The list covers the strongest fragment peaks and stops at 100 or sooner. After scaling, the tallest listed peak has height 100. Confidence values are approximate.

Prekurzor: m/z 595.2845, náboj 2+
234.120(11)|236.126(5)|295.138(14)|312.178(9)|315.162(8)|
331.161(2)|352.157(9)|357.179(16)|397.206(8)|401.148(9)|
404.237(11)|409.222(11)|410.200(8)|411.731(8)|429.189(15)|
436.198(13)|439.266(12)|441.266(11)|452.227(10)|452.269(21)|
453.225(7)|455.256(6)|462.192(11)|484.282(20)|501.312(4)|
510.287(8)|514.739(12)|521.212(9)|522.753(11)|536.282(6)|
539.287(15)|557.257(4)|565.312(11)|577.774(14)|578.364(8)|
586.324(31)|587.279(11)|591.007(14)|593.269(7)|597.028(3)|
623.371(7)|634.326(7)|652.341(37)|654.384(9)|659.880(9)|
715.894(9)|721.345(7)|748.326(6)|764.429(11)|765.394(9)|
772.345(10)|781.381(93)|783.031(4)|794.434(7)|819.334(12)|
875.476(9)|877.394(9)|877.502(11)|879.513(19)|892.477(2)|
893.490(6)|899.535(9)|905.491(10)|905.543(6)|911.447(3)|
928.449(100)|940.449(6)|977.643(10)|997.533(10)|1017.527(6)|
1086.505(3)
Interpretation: NFFESLNYR
Confidence in the match: 0.99
Chemical formula: C55H76N14O16
Monoisotopic mass: 1188.5564 Da
Precursor mass error: -1.6 ppm
Matched intensity: 31%
Backbone bonds with an ion: 5 of 8
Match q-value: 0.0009
Observed mass: 1188.554 Da
Peak annotations: y7 at 928.449, y6 at 781.381, y5 at 652.341, y4 at 565.312, a2 at 234.120, y3 at 452.227, b4-NH3 at 521.212, y5-H2O at 634.326

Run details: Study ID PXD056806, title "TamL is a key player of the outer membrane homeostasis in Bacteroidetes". The sample under study is from Flavobacterium johnsoniae. Outer membrane or OMV proteins digested by FASP with trypsin; nanoLC (C18 Aurora 25 cm, 60 min gradient) on timsTOF Pro with DDA-PASEF. Protein cleavage by trypsin. Run on timsTOF Pro.